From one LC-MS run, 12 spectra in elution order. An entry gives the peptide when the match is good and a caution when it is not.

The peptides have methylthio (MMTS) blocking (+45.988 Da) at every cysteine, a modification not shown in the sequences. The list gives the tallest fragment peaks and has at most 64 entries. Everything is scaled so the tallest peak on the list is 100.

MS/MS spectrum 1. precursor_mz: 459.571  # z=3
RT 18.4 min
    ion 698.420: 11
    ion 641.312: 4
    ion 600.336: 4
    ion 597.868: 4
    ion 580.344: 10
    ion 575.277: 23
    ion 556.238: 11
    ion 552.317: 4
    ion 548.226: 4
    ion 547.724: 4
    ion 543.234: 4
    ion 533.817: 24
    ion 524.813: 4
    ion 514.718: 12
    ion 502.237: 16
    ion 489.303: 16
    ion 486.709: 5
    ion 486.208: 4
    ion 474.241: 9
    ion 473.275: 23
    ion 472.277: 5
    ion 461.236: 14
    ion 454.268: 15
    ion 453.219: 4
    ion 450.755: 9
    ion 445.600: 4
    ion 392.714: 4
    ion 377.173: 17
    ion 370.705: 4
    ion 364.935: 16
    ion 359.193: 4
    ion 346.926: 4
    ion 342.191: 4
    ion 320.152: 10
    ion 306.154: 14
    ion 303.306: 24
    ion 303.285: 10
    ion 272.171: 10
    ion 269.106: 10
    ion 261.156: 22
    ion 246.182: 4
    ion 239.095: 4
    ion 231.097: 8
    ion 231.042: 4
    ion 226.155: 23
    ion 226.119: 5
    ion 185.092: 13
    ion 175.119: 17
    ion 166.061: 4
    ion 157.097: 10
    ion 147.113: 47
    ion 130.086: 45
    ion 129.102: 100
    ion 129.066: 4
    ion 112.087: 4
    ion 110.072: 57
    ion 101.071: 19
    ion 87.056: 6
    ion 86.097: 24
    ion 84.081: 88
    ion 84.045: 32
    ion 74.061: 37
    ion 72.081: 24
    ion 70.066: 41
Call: KTELQTTNAENK
Assignment confidence: 0.99
Not ruled out: nothing close
Protein match: Solute carrier family 4 (anion exchanger), member 1, adaptor protein (Slc4a1ap, E9PX68)
Organism: Mus musculus
Explained peaks:
m/z 74.061: y1²⁺
m/z 84.045: imm. E-H2O
m/z 84.081: imm. K-NH3
m/z 86.097: imm. L/I
m/z 87.056: imm. N
m/z 101.071: imm. Q
m/z 129.102: y1-H2O
m/z 130.086: y1-NH3
m/z 147.113: y1
m/z 261.156: y2
m/z 342.191: b6-H2O²⁺
m/z 359.193: b3
m/z 392.714: b7-H2O²⁺
m/z 453.219: y8²⁺
m/z 454.268: b4-H2O
m/z 461.236: y4
m/z 472.277: b4
m/z 575.277: y5
m/z 600.336: b5

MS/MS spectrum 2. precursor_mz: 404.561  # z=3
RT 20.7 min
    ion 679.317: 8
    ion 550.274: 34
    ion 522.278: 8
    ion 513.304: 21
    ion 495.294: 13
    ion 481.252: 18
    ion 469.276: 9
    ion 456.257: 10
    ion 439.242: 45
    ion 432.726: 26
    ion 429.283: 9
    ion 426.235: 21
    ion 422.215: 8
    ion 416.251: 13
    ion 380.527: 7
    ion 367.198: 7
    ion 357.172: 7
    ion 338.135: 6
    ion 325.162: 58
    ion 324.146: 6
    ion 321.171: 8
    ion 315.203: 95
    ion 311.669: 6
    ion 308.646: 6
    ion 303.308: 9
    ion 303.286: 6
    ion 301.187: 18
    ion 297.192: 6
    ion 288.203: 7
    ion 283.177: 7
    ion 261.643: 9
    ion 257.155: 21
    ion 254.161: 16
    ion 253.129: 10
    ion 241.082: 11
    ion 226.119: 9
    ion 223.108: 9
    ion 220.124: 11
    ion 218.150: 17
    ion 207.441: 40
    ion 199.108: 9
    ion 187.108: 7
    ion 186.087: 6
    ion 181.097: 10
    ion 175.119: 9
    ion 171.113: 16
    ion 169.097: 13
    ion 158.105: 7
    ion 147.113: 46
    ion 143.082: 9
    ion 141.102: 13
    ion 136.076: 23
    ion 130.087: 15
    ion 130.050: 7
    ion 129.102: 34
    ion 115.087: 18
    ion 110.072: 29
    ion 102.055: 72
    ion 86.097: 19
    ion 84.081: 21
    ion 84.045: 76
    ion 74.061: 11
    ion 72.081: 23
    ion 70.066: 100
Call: KAAGGAVSTPAPGK
Assignment confidence: 0.85
Not ruled out: nothing close
Protein match: Nucleolar and coiled-body phosphoprotein 1 (Nolc1, E9Q5C9)
Organism: Mus musculus
Explained peaks:
m/z 70.066: imm. P
m/z 72.081: imm. V
m/z 74.061: y1²⁺
m/z 84.081: imm. K-NH3
m/z 129.102: y1-H2O
m/z 130.087: y1-NH3
m/z 147.113: y1
m/z 187.108: y2-NH3
m/z 283.177: y3-H2O
m/z 301.187: y3
m/z 456.257: b6
m/z 469.276: y5

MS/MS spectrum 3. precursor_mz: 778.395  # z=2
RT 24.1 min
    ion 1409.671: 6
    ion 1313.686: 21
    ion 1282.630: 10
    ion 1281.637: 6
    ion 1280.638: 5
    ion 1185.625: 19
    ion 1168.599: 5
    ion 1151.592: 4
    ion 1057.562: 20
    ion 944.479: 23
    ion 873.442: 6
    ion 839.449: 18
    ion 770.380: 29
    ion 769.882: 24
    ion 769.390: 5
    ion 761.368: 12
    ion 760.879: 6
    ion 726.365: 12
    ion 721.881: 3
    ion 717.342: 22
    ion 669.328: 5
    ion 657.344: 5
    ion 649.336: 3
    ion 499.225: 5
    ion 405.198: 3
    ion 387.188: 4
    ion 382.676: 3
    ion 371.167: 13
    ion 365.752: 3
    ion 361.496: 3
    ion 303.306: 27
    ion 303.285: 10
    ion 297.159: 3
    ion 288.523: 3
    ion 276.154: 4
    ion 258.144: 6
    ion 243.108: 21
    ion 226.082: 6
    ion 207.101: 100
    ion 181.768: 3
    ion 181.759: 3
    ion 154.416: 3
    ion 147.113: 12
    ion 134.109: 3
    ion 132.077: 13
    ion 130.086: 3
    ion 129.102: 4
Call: NQQQIARPSQEEK
Assignment confidence: 0.99
Not ruled out: nothing close
Protein match: Nuclear receptor corepressor 1 (Ncor1, E9Q8K6)
Organism: Mus musculus
Explained peaks:
m/z 129.102: y1-H2O
m/z 130.086: y1-NH3
m/z 147.113: y1
m/z 226.082: b2-NH3
m/z 243.108: b2
m/z 258.144: y2-H2O
m/z 276.154: y2
m/z 371.167: b3
m/z 387.188: y3-H2O
m/z 405.198: y3
m/z 499.225: b4
m/z 657.344: y11²⁺
m/z 717.342: y6
m/z 769.390: p-H2O²⁺
m/z 769.882: p-NH3²⁺
m/z 770.380: p-NH3²⁺+i
m/z 839.449: b7
m/z 873.442: y7
m/z 944.479: y8
m/z 1057.562: y9
m/z 1151.592: b10
m/z 1168.599: y10-NH3
m/z 1185.625: y10
m/z 1280.638: b11
m/z 1281.637: b11+i
m/z 1313.686: y11
m/z 1409.671: b12

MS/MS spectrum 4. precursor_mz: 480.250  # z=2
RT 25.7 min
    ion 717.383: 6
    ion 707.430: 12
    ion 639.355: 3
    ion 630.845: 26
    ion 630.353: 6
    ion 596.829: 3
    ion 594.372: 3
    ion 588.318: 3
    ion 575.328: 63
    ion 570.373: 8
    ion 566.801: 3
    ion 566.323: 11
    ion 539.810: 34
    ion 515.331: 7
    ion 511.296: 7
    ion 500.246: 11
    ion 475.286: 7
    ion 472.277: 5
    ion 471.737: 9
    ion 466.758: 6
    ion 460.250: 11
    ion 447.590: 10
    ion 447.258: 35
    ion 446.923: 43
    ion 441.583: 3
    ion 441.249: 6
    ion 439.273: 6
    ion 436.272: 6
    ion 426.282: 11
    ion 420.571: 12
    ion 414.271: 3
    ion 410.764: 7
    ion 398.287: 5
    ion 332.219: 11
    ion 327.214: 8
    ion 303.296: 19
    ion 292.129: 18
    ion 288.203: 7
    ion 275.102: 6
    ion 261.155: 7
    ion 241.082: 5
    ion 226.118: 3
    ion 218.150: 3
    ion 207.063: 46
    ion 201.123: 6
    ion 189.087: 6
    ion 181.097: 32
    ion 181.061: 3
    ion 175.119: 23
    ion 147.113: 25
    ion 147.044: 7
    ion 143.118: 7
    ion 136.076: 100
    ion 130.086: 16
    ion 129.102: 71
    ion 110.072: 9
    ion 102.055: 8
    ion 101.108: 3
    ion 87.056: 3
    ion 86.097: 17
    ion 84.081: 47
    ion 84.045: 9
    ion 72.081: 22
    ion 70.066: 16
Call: AAQTGAEGVR
Assignment confidence: 0.35
Not ruled out: nothing close
Explained peaks:
m/z 72.081: imm. V
m/z 84.045: imm. E-H2O
m/z 102.055: imm. E
m/z 175.119: y1
m/z 460.250: y4
m/z 471.737: p-NH3²⁺
m/z 500.246: b6
m/z 588.318: y6

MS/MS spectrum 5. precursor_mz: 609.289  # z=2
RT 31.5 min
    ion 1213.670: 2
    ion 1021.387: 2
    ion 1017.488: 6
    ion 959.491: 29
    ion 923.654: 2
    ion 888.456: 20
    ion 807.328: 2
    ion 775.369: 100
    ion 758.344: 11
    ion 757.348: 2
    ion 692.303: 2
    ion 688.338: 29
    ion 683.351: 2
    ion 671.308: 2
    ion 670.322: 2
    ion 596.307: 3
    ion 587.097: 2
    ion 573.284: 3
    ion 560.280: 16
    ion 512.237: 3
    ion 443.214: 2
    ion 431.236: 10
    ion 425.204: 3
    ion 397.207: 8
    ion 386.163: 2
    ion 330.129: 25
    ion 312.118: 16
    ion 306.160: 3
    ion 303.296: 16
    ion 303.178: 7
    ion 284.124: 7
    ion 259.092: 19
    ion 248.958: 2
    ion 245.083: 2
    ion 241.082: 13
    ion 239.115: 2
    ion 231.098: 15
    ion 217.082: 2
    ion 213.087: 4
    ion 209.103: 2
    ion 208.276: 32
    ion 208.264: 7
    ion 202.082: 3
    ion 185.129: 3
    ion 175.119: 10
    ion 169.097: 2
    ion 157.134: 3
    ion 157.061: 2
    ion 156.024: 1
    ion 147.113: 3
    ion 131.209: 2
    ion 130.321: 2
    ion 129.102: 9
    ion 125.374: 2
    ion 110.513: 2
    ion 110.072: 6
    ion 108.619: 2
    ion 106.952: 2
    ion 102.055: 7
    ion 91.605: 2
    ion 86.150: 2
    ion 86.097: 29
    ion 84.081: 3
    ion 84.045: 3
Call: EEALSQEQQR
Assignment confidence: 0.99
Not ruled out: nothing close
Protein match: Huntingtin-interacting protein 1-related protein (Hip1r, Q9JKY5)
Organism: Mus musculus
Explained peaks:
m/z 84.045: imm. E-H2O
m/z 86.097: imm. L/I
m/z 102.055: a1
m/z 157.134: internal AL-CO
m/z 175.119: y1
m/z 185.129: internal AL
m/z 231.098: a2
m/z 241.082: b2-H2O
m/z 259.092: b2
m/z 303.178: y2
m/z 312.118: b3-H2O
m/z 330.129: b3
m/z 425.204: b4-H2O
m/z 431.236: y3
m/z 443.214: b4
m/z 512.237: b5-H2O
m/z 560.280: y4
m/z 670.322: y5-H2O
m/z 671.308: y5-NH3
m/z 688.338: y5
m/z 758.344: y6-NH3
m/z 775.369: y6
m/z 888.456: y7
m/z 959.491: y8

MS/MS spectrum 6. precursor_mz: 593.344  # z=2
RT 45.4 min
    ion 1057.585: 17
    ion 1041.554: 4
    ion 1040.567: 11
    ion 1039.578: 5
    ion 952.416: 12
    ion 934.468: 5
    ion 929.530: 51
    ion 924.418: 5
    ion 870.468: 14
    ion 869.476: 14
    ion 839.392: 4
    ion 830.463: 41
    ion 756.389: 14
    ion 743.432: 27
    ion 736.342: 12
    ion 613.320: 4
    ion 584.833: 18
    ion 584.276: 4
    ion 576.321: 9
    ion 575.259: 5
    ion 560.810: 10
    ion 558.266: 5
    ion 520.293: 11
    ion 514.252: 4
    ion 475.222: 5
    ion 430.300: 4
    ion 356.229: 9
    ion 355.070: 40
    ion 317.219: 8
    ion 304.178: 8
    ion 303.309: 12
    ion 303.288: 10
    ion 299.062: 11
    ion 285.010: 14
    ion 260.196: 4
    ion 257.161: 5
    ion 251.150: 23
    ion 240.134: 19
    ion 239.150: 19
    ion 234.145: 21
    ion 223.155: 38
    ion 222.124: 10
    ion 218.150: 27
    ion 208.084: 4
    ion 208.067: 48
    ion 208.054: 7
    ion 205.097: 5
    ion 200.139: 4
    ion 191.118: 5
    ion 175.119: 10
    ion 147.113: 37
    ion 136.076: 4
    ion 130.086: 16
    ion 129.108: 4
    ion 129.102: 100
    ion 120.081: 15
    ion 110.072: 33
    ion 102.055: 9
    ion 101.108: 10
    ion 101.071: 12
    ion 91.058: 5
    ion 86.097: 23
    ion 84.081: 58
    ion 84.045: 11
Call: KQVSPSELVAK
Assignment confidence: 0.99
Not ruled out: nothing close
Protein match: BEN domain-containing protein 3 (Bend3, Q6PAL0)
Organism: Mus musculus
Explained peaks:
m/z 84.045: imm. E-H2O
m/z 84.081: imm. K-NH3
m/z 86.097: imm. L/I
m/z 101.071: imm. Q
m/z 101.108: a1
m/z 102.055: imm. E
m/z 129.102: y1-H2O
m/z 130.086: y1-NH3
m/z 147.113: y1
m/z 200.139: y2-H2O
m/z 218.150: y2
m/z 239.150: b2-H2O
m/z 240.134: b2-NH3
m/z 257.161: b2
m/z 317.219: y3
m/z 356.229: b3
m/z 430.300: y4
m/z 520.293: b10²⁺
m/z 584.833: p-NH3²⁺
m/z 743.432: y7
m/z 756.389: b7
m/z 830.463: y8
m/z 869.476: b8
m/z 929.530: y9
m/z 1039.578: b10
m/z 1040.567: y10-NH3
m/z 1057.585: y10

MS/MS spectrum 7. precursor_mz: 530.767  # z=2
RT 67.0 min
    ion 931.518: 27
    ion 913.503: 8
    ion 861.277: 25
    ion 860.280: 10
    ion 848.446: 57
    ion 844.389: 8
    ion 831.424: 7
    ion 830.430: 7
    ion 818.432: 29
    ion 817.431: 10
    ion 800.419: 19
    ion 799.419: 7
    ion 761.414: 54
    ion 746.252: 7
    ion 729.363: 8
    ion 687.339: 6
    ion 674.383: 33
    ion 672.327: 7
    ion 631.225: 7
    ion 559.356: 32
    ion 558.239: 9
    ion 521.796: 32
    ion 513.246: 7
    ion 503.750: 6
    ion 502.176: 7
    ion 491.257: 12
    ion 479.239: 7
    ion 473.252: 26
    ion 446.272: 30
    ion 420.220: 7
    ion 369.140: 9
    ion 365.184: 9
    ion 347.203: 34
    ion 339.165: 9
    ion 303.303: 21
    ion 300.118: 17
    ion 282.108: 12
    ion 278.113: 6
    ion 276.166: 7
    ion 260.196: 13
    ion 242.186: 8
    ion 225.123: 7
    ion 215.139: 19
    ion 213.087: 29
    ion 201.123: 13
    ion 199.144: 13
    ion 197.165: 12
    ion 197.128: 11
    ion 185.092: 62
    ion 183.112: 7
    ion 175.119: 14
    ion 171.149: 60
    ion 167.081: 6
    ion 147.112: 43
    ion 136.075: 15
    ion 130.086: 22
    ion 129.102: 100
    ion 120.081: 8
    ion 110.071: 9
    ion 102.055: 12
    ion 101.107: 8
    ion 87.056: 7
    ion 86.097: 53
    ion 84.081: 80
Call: DPSSDLVATR
Assignment confidence: 0.99
Not ruled out: nothing close
Protein match: Transcription termination factor 2 (Ttf2, Q5NC05)
Organism: Mus musculus
Explained peaks:
m/z 86.097: imm. L/I
m/z 175.119: y1
m/z 185.092: a2
m/z 213.087: b2
m/z 276.166: y2
m/z 282.108: b3-H2O
m/z 300.118: b3
m/z 347.203: y3
m/z 369.140: b4-H2O
m/z 446.272: y4
m/z 473.252: y9²⁺
m/z 502.176: b5
m/z 559.356: y5
m/z 674.383: y6
m/z 761.414: y7
m/z 830.430: y8-H2O
m/z 831.424: y8-NH3
m/z 848.446: y8
Likely also present: ELNYNLDTHASTGR (3+), giving y4 420.220, y5 491.257, y7 729.363, y8 844.389

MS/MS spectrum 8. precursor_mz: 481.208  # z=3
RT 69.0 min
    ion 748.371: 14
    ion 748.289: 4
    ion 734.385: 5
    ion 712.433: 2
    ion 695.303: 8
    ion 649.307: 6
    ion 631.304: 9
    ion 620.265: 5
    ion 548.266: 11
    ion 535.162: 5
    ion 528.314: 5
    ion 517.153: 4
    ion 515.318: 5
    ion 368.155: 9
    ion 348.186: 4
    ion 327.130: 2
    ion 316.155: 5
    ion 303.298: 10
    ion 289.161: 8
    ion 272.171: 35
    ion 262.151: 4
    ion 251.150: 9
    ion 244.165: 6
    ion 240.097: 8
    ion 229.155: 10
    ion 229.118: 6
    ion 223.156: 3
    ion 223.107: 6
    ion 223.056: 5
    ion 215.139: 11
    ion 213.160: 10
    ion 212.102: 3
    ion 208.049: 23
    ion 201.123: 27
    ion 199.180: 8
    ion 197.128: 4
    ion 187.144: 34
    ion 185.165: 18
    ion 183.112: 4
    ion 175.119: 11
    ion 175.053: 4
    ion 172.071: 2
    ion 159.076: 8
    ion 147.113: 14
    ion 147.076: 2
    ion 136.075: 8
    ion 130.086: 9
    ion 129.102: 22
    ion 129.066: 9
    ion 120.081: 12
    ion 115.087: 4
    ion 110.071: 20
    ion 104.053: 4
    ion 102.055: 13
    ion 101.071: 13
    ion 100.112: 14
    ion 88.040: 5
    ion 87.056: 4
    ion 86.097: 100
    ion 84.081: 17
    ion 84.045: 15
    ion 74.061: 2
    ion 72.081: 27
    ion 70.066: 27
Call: EQQCVIM(ox)AENSK
Assignment confidence: 0.90
Not ruled out: nothing close
Protein match: Plasminogen (Plg, P20918)
Organism: Mus musculus
Explained peaks:
m/z 72.081: imm. V
m/z 74.061: y1²⁺
m/z 84.045: imm. E-H2O
m/z 84.081: imm. K-NH3
m/z 86.097: imm. L/I
m/z 87.056: imm. N
m/z 101.071: imm. Q
m/z 102.055: a1
m/z 104.053: imm. M
m/z 129.102: y1-H2O
m/z 130.086: y1-NH3
m/z 147.113: y1
m/z 240.097: b2-H2O
m/z 348.186: y3
m/z 368.155: b3-H2O
m/z 517.153: b4-H2O
m/z 535.162: b4
m/z 548.266: y5
m/z 631.304: y6-CH4SO
m/z 695.303: y6

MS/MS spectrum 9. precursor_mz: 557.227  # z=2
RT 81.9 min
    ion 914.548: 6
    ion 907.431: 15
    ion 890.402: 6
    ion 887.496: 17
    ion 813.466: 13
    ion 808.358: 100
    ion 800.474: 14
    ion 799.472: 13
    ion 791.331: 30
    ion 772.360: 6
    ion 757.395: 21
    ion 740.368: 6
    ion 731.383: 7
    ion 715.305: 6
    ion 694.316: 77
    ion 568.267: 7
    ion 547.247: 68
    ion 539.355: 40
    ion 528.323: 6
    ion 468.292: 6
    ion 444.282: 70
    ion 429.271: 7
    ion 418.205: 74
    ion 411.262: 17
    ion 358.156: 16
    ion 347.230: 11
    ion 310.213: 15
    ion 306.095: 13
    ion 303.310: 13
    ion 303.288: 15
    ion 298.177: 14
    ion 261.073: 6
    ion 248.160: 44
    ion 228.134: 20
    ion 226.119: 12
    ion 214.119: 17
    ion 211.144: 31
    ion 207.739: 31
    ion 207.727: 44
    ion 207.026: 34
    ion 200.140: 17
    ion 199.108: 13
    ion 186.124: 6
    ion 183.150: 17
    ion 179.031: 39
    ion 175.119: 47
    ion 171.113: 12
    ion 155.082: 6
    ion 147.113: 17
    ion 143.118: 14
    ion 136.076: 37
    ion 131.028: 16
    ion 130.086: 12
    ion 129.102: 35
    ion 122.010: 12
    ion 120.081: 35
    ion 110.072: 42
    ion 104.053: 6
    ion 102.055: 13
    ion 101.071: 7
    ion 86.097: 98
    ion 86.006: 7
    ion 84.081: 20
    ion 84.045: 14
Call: GCVNFEGADR
Assignment confidence: 0.99
Not ruled out: nothing close
Protein match: Interferon regulatory factor 2-binding protein 1 (Irf2bp1, Q8R3Y8)
Organism: Mus musculus
Explained peaks:
m/z 84.045: imm. E-H2O
m/z 102.055: imm. E
m/z 120.081: imm. F
m/z 175.119: y1
m/z 179.031: a2
m/z 207.026: b2
m/z 306.095: b3
m/z 418.205: y4
m/z 547.247: y5
m/z 694.316: y6
m/z 791.331: y7-NH3
m/z 808.358: y7
m/z 890.402: y8-NH3
m/z 907.431: y8

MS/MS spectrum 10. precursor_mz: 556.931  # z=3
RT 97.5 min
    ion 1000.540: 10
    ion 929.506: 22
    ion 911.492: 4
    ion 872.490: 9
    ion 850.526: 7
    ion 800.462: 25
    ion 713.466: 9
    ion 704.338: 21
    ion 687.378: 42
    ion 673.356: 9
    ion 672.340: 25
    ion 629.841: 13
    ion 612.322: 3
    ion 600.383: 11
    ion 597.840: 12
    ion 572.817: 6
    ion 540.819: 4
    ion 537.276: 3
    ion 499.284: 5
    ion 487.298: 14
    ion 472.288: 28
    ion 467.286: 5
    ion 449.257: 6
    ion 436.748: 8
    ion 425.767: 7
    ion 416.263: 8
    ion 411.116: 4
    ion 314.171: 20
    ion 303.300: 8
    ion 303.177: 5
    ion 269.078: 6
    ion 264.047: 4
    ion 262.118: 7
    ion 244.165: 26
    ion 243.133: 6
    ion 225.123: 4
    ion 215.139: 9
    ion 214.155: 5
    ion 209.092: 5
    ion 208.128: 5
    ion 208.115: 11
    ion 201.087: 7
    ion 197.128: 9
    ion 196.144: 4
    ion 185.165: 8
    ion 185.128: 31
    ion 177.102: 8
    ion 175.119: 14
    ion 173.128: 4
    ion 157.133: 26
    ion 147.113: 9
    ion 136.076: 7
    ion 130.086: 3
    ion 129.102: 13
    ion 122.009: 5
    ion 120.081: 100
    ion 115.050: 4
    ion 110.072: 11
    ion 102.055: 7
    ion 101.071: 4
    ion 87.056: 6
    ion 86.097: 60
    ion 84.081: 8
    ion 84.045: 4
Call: GGFCNFM(ox)HLKPISR
Assignment confidence: 0.99
Not ruled out: nothing close
Protein match: Splicing factor U2AF 35 kDa subunit (U2af1, Q9D883)
Organism: Mus musculus
Explained peaks:
m/z 84.081: imm. K-NH3
m/z 86.097: imm. L/I
m/z 87.056: a2
m/z 110.072: imm. H
m/z 115.050: b2
m/z 120.081: imm. F
m/z 175.119: y1
m/z 262.118: b3
m/z 411.116: b4
m/z 425.767: y7²⁺
m/z 467.286: y8-CH4SO²⁺
m/z 472.288: y4
m/z 499.284: y8²⁺
m/z 540.819: y9-CH4SO²⁺
m/z 572.817: y9²⁺
m/z 597.840: y10-CH4SO²⁺
m/z 600.383: y5
m/z 629.841: y10²⁺
m/z 672.340: y11-CH4SO²⁺
m/z 704.338: y11²⁺
m/z 713.466: y6
m/z 850.526: y7
Likely also present: LAELEAALQR (2+), giving b2 185.128, y2 303.177, b3 314.171, y3 416.263, y4 487.298, y6 687.378, y7 800.462, y8 929.506, y9 1000.540

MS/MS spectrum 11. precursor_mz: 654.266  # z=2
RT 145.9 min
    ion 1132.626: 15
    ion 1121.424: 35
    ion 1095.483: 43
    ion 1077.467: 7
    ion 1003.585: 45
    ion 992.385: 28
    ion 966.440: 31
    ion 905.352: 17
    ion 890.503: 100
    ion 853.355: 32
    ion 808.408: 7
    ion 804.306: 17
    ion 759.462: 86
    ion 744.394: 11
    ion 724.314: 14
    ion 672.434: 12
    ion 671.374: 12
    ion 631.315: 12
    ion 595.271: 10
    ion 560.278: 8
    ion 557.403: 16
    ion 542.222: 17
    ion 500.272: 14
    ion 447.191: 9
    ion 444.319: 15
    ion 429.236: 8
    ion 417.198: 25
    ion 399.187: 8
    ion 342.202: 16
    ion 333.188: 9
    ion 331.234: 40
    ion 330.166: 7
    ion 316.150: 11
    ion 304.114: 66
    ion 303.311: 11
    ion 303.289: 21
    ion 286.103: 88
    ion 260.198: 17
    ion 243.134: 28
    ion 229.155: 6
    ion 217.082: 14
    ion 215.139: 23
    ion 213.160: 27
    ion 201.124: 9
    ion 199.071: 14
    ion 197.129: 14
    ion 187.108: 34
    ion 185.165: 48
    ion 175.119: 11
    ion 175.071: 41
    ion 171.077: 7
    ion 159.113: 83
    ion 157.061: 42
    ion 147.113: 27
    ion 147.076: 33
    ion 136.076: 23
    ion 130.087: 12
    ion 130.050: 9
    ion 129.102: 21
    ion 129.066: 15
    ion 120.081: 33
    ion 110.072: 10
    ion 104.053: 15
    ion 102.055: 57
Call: SVESTCLCFAR
Assignment confidence: 0.99
Not ruled out: nothing close
Protein match: E3 ubiquitin-protein ligase TRIP12 (Trip12, G5E870)
Organism: Mus musculus
Explained peaks:
m/z 102.055: imm. E
m/z 120.081: imm. F
m/z 159.113: a2
m/z 175.119: y1
m/z 187.108: b2
m/z 316.150: b3
m/z 542.222: y4
m/z 804.306: y6
m/z 905.352: y7
m/z 992.385: y8
m/z 1121.424: y9
Likely also present: SSELMSDLIALK (2+), giving y1 147.113, b2 175.071, y2 260.198, b3 304.114, y3 331.234, b4 417.198, y4 444.319, y5 557.403, y6 672.434, y7 759.462, y8 890.503, y9 1003.585, y10 1132.626

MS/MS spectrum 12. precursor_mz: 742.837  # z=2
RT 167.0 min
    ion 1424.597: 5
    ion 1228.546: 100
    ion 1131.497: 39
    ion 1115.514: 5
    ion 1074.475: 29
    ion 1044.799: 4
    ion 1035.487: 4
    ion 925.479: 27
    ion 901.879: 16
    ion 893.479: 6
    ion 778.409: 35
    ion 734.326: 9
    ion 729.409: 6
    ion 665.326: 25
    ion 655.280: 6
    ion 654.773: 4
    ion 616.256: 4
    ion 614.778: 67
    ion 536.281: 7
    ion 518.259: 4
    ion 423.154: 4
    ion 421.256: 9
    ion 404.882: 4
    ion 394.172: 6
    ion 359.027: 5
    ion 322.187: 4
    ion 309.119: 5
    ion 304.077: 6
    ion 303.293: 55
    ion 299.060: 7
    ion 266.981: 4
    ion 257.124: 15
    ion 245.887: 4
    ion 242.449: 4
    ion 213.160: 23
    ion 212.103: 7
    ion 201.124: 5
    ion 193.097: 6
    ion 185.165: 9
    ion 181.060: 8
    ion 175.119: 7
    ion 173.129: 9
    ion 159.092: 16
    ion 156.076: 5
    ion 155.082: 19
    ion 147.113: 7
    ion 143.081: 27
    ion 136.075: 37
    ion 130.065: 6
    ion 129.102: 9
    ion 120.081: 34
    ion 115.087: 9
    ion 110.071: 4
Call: AANPGCFLEDFVR
Assignment confidence: 0.99
Not ruled out: nothing close
Protein match: Rab3 GTPase-activating protein catalytic subunit (Rab3gap1, Q80UJ7)
Organism: Mus musculus
Explained peaks:
m/z 115.087: a2
m/z 120.081: imm. F
m/z 143.081: b2
m/z 155.082: internal PG
m/z 175.119: y1
m/z 212.103: internal NP
m/z 257.124: b3
m/z 304.077: internal PGC
m/z 394.172: b5-NH3
m/z 421.256: y3
m/z 536.281: y4
m/z 614.778: y10²⁺
m/z 665.326: y5
m/z 734.326: p-NH3²⁺
m/z 778.409: y6
m/z 925.479: y7
m/z 1074.475: y8
m/z 1131.497: y9
m/z 1228.546: y10

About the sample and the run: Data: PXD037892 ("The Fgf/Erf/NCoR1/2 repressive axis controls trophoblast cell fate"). The biological material was derived from Mus musculus. The sample: strain: TSGFP trophoblast stem cell line; material: trophoblast stem cells; genotype: Tbl1x-3xFlag overexpression; treatment: PD0325901; dose: 3 µM; extract: anti-FLAG co-immunoprecipitation of nuclear extract, on-bead digest; method: Q Exactive HF. The digest was prepared with trypsin. Ions fragmented via HCD.